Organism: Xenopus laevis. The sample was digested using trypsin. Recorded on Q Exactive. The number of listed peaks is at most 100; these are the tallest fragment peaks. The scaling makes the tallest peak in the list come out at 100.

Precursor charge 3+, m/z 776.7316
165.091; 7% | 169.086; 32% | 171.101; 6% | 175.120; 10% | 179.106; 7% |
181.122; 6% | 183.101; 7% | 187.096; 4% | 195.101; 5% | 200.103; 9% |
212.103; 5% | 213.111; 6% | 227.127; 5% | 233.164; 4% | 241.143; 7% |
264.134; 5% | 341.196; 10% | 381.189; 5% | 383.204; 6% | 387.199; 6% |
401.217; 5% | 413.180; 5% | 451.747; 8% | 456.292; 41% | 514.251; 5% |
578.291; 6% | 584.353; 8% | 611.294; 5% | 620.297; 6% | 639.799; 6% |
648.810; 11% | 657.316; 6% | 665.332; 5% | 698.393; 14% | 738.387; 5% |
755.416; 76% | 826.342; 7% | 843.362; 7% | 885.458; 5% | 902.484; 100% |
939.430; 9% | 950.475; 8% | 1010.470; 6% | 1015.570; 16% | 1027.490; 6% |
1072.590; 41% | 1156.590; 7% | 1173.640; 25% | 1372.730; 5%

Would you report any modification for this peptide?
Yes. Modification list: oxidation on M4.

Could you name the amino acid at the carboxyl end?
It is arginine (R).

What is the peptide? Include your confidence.
QYKM(ox)EFIAQTGIFGNQPALR
Assignment confidence: 0.99
Could also be: n/a

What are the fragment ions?
175.120 = y1 | 200.103 = int AQ | 264.134 = a2 | 413.180 = b6-H2O(2+) | 451.747 = y8(2+) | 456.292 = y4 | 514.251 = b8(2+) | 584.353 = y5 | 620.297 = b10-NH3(2+) | 648.810 = b11-NH3(2+) | 657.316 = b11(2+) | 698.393 = y6 | 738.387 = y7-NH3 | 755.416 = y7 | 826.342 = b6-NH3 | 843.362 = b6 | 885.458 = y8-NH3 | 902.484 = y8 | 939.430 = b7-NH3 | 1010.470 = b8-NH3 | 1015.570 = y9 | 1027.490 = b8 | 1072.590 = y10 | 1173.640 = y11 | 1372.730 = y13

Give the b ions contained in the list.
b6, b8 and b11.

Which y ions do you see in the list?
y1, y4, y5, y6, y7, y8, y9, y10, y11 and y13.